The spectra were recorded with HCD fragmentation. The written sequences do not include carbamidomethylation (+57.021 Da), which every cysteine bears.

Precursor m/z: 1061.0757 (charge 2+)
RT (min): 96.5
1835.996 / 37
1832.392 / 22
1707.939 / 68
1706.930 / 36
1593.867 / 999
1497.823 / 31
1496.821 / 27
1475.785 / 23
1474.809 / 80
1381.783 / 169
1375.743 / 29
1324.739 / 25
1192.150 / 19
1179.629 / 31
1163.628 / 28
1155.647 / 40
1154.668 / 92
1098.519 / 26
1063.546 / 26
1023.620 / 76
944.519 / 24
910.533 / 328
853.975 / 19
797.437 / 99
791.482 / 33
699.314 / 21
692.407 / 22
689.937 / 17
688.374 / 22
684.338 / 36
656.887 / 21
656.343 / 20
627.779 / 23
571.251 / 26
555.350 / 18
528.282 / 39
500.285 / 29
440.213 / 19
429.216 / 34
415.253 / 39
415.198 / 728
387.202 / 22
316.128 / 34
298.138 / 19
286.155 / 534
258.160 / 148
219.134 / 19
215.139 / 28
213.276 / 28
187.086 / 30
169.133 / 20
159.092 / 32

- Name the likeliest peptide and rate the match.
  - VWEIPDGGLMLPLREPVVT - 99%

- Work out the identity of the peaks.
  219.134 y2, 415.253 y4, 910.533 y8, 1023.620 y9, 1154.668 y10, 1381.783 y13, 1496.821 y14, 1593.867 y15, 797.437 y15^2+, 1706.930 y16, 853.975 y16^2+, 1835.996 y17, 286.155 b2, 415.198 b3, 528.282 b4, 1098.519 b10, 258.160 a2, 387.202 a3, 500.285 a4, 316.128 WE internal, 429.216 WEI internal, 440.213 PDGGL internal, 571.251 PDGGLM internal, 692.407 PLREPV internal, 159.092 immonium W, 1497.823 y14 isotope, 1707.939 y16 isotope

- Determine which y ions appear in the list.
  y2, y4, y8, y9, y10, y13, y14, y15, y16 and y17.

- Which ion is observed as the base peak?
  The ion at m/z 1593.867 is y15, corresponding to the last 15 residues (PDGGLMLPLREPVVT), charge 1+.

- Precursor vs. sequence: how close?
  Computed m/z 1061.0743, giving +1.3 ppm error.

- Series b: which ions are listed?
  b2, b3, b4 and b10.